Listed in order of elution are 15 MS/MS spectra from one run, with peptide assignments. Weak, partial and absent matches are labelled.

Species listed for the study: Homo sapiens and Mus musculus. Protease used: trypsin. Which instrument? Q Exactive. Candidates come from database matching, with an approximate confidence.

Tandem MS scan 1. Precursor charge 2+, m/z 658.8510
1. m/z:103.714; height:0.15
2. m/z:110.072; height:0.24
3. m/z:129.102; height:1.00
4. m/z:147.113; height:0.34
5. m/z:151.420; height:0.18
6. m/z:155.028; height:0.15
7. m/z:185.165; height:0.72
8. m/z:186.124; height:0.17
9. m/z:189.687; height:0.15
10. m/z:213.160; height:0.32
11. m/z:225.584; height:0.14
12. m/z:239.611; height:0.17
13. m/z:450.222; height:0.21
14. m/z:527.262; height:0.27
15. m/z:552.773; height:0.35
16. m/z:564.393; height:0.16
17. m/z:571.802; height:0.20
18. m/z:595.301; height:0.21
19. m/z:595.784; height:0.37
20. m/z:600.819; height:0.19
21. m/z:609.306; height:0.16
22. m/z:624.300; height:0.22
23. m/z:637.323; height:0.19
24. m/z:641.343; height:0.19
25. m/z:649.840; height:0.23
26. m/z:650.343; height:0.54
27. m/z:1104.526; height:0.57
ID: unidentified

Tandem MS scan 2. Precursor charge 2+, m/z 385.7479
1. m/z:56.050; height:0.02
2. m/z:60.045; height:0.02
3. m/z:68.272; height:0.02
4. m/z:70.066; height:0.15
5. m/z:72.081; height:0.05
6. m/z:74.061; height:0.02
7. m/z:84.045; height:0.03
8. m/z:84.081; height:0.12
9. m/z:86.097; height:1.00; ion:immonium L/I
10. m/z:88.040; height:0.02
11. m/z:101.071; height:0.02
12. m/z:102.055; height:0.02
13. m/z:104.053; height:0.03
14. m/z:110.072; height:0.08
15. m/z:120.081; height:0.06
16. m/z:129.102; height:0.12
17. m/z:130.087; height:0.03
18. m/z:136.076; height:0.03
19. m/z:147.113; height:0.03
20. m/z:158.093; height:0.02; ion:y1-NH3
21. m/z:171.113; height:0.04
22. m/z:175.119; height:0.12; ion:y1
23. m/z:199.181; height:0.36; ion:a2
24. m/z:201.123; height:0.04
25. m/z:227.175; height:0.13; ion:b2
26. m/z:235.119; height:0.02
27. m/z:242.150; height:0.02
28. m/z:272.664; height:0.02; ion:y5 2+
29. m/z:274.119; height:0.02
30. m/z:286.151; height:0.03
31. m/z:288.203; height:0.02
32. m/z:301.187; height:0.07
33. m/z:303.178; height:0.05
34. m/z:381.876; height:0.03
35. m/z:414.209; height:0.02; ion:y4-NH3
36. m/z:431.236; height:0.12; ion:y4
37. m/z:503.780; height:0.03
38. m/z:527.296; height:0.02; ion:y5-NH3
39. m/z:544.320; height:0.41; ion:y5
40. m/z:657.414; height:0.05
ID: LILAANR
ID confidence: 30%
Close rivals: LLRSPGK (10%); none of these (60%)

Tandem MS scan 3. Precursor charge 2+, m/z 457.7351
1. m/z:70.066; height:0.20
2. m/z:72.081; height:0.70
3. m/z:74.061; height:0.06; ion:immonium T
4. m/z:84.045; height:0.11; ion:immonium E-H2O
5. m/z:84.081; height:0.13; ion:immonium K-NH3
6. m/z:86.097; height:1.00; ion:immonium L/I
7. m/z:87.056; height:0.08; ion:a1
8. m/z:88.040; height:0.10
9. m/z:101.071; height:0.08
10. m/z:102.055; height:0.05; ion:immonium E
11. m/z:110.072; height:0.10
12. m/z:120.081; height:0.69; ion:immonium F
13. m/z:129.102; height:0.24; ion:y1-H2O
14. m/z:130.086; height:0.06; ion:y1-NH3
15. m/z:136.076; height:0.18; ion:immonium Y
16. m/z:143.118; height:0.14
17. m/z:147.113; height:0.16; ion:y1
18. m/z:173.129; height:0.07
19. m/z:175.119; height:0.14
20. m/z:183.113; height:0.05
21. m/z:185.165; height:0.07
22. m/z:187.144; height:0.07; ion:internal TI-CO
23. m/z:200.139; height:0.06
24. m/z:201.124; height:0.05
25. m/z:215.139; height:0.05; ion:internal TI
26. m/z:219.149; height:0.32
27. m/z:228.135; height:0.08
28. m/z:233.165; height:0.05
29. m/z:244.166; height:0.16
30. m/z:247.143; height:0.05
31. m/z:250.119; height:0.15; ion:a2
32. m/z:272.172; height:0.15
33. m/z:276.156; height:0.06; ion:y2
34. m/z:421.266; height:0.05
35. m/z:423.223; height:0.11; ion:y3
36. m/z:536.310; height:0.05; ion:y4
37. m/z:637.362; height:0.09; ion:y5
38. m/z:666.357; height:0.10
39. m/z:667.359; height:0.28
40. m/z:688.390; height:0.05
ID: NYTIFEK
ID confidence: 85%
Close rivals: LSQYFEK (5%)
Formula: C43H63N9O13; Mass error: +1.2 ppm

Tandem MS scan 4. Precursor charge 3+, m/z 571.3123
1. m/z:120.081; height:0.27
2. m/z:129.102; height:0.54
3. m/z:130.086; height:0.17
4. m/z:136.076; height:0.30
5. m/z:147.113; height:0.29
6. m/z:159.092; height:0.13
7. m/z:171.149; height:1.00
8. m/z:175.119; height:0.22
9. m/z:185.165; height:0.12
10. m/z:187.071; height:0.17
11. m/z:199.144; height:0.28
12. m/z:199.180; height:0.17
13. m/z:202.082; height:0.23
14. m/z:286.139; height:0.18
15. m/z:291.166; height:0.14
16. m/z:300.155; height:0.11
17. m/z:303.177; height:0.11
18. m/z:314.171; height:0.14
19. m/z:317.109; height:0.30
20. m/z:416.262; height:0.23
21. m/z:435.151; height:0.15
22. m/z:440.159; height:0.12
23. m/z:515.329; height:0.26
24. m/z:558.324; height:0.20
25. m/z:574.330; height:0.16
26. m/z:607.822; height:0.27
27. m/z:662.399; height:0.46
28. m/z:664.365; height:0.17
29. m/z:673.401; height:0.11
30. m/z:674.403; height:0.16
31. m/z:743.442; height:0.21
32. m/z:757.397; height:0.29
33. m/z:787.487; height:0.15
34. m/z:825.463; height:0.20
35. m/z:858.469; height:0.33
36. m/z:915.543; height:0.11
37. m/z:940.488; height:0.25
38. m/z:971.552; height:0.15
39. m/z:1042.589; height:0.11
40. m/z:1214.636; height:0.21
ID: no peptide assigned

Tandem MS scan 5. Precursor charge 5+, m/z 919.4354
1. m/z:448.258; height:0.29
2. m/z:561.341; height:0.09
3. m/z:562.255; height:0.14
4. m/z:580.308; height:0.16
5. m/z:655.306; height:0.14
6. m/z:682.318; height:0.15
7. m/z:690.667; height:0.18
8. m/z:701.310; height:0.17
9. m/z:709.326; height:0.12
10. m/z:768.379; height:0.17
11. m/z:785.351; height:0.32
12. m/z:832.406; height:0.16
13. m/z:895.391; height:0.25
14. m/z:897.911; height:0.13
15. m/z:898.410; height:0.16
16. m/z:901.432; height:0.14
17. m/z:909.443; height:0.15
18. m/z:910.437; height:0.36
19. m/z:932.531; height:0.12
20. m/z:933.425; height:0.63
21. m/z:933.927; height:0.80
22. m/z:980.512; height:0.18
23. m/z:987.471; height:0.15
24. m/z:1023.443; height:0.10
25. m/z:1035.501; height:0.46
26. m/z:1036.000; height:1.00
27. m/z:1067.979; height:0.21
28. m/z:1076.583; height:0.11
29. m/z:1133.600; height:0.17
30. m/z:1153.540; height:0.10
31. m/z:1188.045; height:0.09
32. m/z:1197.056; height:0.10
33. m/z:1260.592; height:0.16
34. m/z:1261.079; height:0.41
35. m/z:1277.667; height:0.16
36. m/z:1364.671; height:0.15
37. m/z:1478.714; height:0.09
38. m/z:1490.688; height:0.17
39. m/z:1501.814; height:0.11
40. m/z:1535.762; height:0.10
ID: no reliable match

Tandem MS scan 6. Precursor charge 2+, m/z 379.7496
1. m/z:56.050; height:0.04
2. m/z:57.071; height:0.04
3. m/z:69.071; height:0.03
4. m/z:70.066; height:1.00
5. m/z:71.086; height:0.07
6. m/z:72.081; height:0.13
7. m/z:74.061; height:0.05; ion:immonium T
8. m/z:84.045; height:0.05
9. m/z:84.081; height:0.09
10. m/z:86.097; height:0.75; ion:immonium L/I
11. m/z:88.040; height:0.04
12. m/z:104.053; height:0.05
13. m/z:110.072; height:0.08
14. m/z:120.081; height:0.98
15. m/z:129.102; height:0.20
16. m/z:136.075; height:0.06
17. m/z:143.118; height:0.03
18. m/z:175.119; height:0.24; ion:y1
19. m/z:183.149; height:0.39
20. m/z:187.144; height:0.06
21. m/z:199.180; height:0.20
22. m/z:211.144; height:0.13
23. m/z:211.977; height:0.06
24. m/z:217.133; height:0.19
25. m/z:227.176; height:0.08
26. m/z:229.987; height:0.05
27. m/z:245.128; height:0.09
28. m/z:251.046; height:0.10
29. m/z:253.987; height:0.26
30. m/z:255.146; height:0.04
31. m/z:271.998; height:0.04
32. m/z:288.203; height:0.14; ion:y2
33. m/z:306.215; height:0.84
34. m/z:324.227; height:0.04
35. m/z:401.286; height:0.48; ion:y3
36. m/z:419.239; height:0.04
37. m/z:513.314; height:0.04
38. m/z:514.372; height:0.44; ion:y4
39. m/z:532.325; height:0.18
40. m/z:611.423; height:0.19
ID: AATIILR at M+1
ID confidence: 25%
Close rivals: KAALLSR (5%); none of these (70%)

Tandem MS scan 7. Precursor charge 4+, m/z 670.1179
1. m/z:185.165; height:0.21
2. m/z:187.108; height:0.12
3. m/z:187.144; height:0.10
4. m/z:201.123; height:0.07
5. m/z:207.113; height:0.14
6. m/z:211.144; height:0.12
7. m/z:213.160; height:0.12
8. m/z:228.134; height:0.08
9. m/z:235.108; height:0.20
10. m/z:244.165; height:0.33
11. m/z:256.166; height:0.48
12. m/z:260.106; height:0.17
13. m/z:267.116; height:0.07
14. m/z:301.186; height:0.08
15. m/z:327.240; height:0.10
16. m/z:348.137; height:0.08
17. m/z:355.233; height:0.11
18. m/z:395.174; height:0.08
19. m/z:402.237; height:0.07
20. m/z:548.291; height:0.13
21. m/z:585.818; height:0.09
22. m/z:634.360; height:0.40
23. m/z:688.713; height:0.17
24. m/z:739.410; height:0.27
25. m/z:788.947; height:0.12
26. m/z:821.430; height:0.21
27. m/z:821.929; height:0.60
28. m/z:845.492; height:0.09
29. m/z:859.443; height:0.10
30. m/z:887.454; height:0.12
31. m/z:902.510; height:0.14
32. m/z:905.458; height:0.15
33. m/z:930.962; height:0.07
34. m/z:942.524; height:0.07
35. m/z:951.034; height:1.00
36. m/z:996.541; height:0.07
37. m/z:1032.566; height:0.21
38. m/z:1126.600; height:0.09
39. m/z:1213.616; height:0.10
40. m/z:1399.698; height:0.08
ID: no peptide assigned

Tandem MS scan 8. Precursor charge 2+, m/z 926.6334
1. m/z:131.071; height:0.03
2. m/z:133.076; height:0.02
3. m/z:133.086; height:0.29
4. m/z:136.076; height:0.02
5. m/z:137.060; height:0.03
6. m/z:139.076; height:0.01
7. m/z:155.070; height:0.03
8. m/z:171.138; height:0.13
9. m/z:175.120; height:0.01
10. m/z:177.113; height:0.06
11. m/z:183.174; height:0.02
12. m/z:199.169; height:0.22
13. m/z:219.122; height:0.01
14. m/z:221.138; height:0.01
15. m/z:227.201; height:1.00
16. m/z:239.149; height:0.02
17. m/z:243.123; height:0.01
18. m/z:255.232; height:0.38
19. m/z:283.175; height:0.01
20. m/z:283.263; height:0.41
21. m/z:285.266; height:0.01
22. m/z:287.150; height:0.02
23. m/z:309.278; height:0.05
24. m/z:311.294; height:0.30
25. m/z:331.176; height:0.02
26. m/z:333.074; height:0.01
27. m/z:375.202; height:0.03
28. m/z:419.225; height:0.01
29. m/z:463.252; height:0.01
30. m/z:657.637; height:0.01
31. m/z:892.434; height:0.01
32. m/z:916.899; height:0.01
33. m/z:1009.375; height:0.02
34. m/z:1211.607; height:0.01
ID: no reliable match

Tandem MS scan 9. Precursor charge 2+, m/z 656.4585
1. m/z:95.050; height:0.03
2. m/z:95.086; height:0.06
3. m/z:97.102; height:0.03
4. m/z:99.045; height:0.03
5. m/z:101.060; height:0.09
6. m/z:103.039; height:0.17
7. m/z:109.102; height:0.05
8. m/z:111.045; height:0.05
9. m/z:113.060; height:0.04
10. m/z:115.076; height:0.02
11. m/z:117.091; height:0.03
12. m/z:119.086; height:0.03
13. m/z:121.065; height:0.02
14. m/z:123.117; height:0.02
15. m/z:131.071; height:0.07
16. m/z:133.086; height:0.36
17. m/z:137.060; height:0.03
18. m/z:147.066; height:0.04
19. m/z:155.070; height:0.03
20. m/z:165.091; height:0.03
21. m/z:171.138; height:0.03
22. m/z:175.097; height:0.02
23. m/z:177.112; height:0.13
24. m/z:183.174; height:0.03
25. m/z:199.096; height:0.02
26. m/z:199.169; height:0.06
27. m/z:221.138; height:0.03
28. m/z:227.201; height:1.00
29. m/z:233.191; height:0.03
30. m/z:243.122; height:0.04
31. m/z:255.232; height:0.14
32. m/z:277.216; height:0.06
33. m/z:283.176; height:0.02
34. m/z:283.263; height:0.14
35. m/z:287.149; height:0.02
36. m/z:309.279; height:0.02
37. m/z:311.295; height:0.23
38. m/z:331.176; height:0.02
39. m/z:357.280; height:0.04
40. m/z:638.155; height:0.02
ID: no peptide assigned

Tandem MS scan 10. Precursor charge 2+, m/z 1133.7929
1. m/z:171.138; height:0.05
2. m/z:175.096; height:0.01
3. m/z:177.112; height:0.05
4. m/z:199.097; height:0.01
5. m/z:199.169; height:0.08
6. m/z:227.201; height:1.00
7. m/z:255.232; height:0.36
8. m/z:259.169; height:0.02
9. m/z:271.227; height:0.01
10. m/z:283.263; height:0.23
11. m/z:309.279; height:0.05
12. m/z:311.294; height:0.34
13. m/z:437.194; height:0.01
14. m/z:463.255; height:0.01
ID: no peptide assigned

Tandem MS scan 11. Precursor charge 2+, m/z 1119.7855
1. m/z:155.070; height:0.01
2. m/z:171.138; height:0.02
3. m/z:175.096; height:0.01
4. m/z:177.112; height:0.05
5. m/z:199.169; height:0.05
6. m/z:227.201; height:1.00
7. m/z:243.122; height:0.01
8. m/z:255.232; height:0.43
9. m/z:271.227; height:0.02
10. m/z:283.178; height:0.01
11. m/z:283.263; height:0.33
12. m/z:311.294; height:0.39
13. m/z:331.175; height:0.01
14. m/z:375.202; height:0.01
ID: unidentified

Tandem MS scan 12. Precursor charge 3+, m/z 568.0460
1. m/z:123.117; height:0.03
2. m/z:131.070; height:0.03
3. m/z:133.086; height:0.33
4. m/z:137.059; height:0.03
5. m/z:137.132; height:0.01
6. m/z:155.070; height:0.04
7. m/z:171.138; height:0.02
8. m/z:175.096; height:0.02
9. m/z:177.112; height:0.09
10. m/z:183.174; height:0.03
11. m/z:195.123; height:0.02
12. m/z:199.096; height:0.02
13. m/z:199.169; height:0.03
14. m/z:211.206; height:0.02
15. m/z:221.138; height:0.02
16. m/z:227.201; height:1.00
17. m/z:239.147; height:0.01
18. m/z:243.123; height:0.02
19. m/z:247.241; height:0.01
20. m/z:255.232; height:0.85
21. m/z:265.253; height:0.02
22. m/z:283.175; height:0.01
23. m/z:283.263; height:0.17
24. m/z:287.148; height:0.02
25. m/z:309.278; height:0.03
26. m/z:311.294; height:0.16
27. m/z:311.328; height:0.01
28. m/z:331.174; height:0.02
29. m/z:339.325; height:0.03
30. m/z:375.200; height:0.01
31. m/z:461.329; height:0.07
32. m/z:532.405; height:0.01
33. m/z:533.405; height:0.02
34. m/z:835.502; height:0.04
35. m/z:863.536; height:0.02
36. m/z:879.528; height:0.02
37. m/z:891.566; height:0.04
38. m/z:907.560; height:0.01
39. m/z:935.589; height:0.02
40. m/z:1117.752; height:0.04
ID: no reliable match

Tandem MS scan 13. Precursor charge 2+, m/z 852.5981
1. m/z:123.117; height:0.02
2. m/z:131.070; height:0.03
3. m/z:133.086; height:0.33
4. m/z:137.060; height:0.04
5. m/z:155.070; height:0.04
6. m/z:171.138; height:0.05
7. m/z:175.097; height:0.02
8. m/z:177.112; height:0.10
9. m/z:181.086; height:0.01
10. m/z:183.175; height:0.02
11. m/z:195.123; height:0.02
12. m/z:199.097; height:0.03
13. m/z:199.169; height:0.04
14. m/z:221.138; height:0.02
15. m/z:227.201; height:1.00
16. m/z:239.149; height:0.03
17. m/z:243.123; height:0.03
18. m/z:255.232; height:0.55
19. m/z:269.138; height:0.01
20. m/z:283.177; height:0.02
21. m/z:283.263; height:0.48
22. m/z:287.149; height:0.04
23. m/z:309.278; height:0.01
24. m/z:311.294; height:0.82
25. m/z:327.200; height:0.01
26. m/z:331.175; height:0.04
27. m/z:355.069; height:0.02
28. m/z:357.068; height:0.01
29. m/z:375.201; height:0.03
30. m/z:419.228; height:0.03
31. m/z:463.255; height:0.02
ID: no peptide assigned

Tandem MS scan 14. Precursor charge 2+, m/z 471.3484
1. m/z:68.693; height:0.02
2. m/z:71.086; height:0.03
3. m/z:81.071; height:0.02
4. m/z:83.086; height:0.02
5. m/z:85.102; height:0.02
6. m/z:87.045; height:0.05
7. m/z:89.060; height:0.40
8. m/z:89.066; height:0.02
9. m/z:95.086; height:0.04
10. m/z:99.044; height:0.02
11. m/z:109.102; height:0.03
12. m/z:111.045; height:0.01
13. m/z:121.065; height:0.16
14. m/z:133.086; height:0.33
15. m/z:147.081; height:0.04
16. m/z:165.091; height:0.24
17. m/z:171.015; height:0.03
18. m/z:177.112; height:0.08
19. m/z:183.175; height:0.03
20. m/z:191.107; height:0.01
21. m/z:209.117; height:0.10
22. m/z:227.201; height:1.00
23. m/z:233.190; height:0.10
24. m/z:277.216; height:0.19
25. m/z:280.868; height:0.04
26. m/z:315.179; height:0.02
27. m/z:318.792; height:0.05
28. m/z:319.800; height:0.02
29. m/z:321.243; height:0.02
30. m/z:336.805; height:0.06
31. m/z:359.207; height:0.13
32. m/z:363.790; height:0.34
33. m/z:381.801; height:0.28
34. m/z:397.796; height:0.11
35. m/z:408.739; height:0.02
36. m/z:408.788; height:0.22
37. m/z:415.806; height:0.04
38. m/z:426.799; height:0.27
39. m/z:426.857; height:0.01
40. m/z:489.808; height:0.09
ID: none found

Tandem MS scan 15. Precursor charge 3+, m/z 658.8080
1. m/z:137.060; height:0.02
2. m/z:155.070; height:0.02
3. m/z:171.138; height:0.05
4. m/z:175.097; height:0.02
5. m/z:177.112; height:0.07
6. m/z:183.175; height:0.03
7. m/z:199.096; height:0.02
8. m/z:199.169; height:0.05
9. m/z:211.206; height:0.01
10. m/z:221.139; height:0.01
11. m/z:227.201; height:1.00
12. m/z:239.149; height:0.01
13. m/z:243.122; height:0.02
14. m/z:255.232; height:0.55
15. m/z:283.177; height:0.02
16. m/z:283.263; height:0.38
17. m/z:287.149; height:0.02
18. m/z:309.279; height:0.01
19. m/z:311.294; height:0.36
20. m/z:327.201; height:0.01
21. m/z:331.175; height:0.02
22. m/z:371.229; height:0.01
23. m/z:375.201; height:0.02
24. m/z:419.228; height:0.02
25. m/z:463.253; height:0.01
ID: unknown